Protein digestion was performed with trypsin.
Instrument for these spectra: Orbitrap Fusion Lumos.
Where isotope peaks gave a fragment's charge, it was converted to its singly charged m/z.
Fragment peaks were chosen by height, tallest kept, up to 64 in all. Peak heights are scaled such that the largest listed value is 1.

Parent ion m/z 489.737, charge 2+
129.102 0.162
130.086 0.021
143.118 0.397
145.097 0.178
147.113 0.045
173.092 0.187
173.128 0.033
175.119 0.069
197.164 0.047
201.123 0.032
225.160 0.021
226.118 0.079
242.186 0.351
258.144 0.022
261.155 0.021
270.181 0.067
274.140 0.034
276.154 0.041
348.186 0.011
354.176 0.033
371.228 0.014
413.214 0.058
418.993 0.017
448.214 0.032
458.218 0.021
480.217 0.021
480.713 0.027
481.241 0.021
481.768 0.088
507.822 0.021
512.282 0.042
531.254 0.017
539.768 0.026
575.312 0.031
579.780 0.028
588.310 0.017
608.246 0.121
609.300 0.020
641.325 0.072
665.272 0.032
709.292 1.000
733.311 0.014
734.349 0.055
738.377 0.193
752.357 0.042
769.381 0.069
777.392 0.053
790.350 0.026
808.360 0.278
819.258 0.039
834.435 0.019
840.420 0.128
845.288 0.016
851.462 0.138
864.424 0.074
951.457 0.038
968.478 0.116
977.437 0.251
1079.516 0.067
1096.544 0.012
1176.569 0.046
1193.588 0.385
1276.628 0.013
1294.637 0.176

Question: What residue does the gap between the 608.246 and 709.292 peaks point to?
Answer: The gap comes to 101.046. The residue that fits is threonine (T), residue mass 101.048.

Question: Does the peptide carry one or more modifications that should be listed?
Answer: Yep: carbamidomethylation on the N-terminus and carbamidomethylation on C4.

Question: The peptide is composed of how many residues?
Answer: 8 amino acid residues.

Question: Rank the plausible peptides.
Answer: [Carbamidomethyl]-IVTC[Carbamidomethyl]GTDR 85%

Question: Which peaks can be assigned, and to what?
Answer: 143.118 is a1, 173.128 is int VT-CO, 175.119 is y1, 201.123 is int VT, 242.186 is a2, 270.181 is b2, 371.228 is b3, 448.214 is y4, 531.254 is b4, 608.246 is y5, 709.292 is y6, 790.350 is y7-H2O, 808.360 is y7

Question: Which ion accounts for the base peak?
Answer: Peak m/z 709.292 -> y6: the last 6 residues (TCGTDR), charge 1+.

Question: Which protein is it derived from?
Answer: Actin-related protein 2/3 complex subunit 1B (ARPC1B, O15143), residues 67 to 74.

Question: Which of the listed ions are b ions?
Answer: b2, b3 and b4.

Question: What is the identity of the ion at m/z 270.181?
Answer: m/z 270.181: b2, the first 2 residues (IV), charge 1+.